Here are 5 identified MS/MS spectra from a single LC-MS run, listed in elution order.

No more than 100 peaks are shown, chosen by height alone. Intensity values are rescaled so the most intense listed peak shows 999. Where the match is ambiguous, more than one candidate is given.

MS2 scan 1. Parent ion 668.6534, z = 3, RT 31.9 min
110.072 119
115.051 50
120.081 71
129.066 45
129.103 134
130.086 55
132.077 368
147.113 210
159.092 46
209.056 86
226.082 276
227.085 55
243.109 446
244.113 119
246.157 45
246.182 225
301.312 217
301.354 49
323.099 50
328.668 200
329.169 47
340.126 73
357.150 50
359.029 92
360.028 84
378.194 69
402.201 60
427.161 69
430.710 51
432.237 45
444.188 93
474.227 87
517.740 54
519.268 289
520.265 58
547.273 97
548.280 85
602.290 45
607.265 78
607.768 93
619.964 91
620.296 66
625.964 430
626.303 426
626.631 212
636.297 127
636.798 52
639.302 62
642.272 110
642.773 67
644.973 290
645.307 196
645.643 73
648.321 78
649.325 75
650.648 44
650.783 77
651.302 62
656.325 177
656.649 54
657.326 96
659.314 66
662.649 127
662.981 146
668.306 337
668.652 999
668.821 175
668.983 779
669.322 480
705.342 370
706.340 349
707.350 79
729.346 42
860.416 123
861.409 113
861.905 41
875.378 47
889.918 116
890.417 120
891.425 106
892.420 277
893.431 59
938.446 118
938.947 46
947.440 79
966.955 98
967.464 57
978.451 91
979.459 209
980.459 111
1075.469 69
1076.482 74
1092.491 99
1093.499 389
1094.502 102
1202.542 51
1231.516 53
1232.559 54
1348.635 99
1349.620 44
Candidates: {"AGPGGTRSAAGSSSGFHSWAR": "99%"}
Share of listed intensity explained: 45%
Annotation: 110.072 imm(H), 120.081 imm(F), 129.066 b2, 159.092 imm(W), 246.157 y2, 328.668 y5++, 329.169 y5++ 13C, 378.194 b9++, 402.201 y6++, 430.710 y7++, 432.237 y3, 474.227 y8++, 517.740 y9++, 519.268 y4, 625.964 y19+++, 626.303 y19+++ 13C, 639.302 y5-NH3, 644.973 y20+++, 645.307 y20+++ 13C, 645.643 y20+++ 13C2, 656.325 y5, 657.326 y5 13C, 662.649 precursor-H2O+++, 662.981 precursor-H2O+++ 13C, 668.652 precursor+++, 668.983 precursor+++ 13C, 669.322 precursor+++ 13C2, 860.416 y7, 889.918 y18++, 890.417 y18++ 13C, 938.446 y19++, 938.947 y19++ 13C, 947.440 y8, 966.955 y20++, 967.464 y20++ 13C, 1232.559 y12-NH3, 1348.635 b16
Looks chimeric with: NQNSWGTGEDVK [z=2] - 147.113 y1, 243.109 b2, 246.182 y2, 357.150 b3, 547.273 y5, 648.321 y6, 705.342 y7, 891.425 y8, 978.451 y9, 1092.491 y10

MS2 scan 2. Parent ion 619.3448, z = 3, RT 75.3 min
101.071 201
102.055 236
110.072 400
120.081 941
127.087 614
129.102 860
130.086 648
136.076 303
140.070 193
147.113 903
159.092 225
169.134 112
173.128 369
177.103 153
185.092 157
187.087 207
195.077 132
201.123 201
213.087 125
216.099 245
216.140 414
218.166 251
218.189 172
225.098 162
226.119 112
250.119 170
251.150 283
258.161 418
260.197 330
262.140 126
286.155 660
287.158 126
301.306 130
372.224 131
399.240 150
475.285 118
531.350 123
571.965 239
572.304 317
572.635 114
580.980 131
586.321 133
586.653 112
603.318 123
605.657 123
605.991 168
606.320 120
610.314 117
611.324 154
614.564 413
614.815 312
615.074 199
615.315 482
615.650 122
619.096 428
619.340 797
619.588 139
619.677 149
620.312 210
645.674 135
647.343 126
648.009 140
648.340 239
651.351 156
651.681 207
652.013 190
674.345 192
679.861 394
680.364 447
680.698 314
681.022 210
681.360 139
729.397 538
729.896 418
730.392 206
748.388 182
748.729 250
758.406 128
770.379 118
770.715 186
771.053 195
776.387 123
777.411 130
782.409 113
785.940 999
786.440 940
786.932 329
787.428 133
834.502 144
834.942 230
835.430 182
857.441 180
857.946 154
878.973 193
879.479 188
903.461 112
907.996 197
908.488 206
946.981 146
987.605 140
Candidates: {"VWLVHRDGFSLASQLK": "99%"}
Share of listed intensity explained: 44%
Annotation: 101.071 imm(Q), 110.072 imm(H), 120.081 imm(F), 129.102 y1-H2O, 130.086 y1-NH3, 147.113 y1, 159.092 imm(W), 258.161 a2, 260.197 y2, 286.155 b2, 287.158 b2 13C, 399.240 b3, 475.285 y4, 586.321 y15+++, 586.653 y15+++ 13C, 619.340 precursor+++, 619.677 precursor+++ 13C, 647.343 b11-NH3++, 679.861 y12++, 680.364 y12++ 13C, 729.397 y13++, 729.896 y13++ 13C, 730.392 y13++ 13C2, 785.940 y14++, 786.440 y14++ 13C, 878.973 y15++, 879.479 y15++ 13C

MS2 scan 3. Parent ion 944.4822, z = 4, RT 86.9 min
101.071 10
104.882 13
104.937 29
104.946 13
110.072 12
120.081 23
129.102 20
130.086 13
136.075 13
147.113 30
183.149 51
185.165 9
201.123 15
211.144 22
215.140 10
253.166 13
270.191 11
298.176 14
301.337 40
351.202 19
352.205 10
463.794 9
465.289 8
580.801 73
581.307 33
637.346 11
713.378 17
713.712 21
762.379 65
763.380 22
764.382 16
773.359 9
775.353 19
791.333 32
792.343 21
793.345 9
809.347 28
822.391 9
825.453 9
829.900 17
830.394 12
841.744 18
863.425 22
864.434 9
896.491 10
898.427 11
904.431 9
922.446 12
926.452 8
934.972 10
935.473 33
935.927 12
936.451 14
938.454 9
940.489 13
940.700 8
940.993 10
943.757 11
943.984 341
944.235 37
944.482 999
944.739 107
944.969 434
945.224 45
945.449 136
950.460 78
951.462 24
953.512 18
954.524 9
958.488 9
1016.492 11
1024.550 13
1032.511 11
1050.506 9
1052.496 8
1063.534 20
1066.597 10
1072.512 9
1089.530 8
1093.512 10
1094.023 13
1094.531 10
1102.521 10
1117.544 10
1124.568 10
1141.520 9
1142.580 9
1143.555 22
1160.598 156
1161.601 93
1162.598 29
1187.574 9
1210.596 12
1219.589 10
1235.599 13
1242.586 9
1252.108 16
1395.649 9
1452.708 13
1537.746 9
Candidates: {"EVYM(ox)GNVIQGGEGQAPTRQATLGAGLPISTPCTTVNK": "90%"}
Share of listed intensity explained: 28%
Annotation: 101.071 imm(Q), 129.102 y1-H2O, 130.086 y1-NH3, 136.075 imm(Y), 147.113 y1, 183.149 internal-LP-CO, 201.123 a2, 211.144 internal-LP, 215.140 internal-TL, 298.176 internal-PIS, 580.801 y11++, 581.307 y11++ 13C, 637.346 y12++, 762.379 y7, 763.380 y7 13C, 764.382 y7 13C2, 791.333 b7-H2O, 792.343 b7-H2O 13C, 793.345 b7-H2O 13C2, 809.347 b7, 863.425 y8, 864.434 y8 13C, 904.431 b8-H2O, 922.446 b8, 950.460 y9, 951.462 y9 13C, 1016.492 b19++, 1050.506 b9, 1063.534 y10, 1093.512 b21-H2O++, 1094.023 b21-H2O++ 13C, 1094.531 b21-H2O++ 13C2, 1102.521 b21++, 1142.580 y11-H2O, 1143.555 y11-NH3, 1160.598 y11, 1161.601 y11 13C, 1162.598 y11 13C2, 1187.574 b23++, 1242.586 b25-H2O++

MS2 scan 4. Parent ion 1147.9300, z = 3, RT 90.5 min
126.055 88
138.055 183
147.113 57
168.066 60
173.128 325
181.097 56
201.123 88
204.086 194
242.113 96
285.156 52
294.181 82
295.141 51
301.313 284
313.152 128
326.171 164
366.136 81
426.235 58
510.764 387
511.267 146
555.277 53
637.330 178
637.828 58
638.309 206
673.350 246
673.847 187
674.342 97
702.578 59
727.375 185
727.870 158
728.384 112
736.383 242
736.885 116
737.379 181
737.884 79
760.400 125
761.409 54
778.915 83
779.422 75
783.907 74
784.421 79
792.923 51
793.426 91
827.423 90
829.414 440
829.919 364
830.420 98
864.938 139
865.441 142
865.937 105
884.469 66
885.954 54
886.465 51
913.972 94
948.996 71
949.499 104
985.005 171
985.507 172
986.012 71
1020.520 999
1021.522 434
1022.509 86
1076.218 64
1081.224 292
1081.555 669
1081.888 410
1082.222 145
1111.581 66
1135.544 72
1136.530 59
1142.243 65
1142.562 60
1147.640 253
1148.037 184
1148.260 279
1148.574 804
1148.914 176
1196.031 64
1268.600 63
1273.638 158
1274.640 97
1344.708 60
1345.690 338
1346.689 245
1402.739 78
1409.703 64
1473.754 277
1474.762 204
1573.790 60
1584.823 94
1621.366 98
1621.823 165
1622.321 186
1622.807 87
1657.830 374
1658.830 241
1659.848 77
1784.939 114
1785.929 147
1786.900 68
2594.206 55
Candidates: {"SLPGSALELRYSQAPTLPSGAPLDPYGAGSGRAGK": "90%"}
Share of listed intensity explained: 55%
Annotation: 147.113 y1, 173.128 a2, 201.123 b2, 242.113 internal-PGS, 313.152 internal-PGSA, 326.171 internal-PLD, 426.235 internal-PGSAL, 510.764 y11++, 511.267 y11++ 13C, 555.277 internal-PGSALE, 673.350 y14++, 673.847 y14++ 13C, 760.400 y9, 761.409 y9 13C, 827.423 b16-H2O++, 829.414 y18++, 829.919 y18++ 13C, 830.420 y18++ 13C2, 884.469 b17-NH3++, 885.954 y19++, 985.005 b19++, 985.507 b19++ 13C, 986.012 b19++ 13C2, 1020.520 y11, 1021.522 y11 13C, 1081.224 y33+++, 1081.555 y33+++ 13C, 1081.888 y33+++ 13C2, 1082.222 y33+++ 13C3, 1135.544 y12, 1142.243 precursor-NH3+++, 1345.690 y14, 1346.689 y14 13C, 1402.739 b13, 1473.754 b14, 1474.762 b14 13C, 1621.366 y33++, 1657.830 y18, 1658.830 y18 13C, 1784.939 b17, 1785.929 b17 13C

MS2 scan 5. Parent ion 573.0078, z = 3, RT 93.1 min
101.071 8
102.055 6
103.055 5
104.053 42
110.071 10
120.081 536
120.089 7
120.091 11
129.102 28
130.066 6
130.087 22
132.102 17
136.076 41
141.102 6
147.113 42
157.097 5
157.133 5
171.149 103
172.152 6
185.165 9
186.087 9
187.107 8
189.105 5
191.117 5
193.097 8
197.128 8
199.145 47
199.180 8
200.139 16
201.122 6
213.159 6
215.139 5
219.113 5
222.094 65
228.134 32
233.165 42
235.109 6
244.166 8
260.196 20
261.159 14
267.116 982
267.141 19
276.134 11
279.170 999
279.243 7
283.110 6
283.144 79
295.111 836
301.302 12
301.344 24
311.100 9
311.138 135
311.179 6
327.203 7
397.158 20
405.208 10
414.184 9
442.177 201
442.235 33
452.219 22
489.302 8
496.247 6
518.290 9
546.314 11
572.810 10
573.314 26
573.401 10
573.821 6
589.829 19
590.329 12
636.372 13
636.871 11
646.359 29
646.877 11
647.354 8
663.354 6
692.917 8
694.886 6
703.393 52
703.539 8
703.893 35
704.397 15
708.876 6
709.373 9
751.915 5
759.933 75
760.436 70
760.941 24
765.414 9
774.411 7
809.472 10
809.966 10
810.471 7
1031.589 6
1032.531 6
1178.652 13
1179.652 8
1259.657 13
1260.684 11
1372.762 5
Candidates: {"VVINISGLRFETQLK": "99%"}
Share of listed intensity explained: 23%
Annotation: 101.071 imm(Q), 102.055 imm(E), 120.081 imm(F), 129.102 y1-H2O, 130.087 y1-NH3, 147.113 y1, 171.149 a2, 172.152 a2 13C, 199.145 b2, 260.196 y2, 327.203 internal-VIN, 489.302 y4, 546.314 y9++, 589.829 y10++, 590.329 y10++ 13C, 694.886 y12-NH3++, 703.393 y12++, 703.893 y12++ 13C, 704.397 y12++ 13C2, 759.933 y13++, 760.436 y13++ 13C, 760.941 y13++ 13C2, 765.414 y6, 809.472 y14++, 1178.652 y10, 1179.652 y10 13C

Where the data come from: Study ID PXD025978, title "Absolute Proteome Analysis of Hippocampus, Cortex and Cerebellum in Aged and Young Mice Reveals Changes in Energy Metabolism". Organism: Mus musculus. Label-free total protein approach proteomics comparing young (1 month) and aged (22 month) mouse brains. Hippocampus, frontal cortex and cerebellum from five animals per age group were analysed to assess age-related changes in energy metabolism and neurotransmission proteins. Sample details: strain: C57BL/10J; extract: SDS lysate, MED FASP LysC and trypsin digest. enzyme=trypsin. The mass spectrometer used was Q Exactive HF, with HCD as the fragmentation method.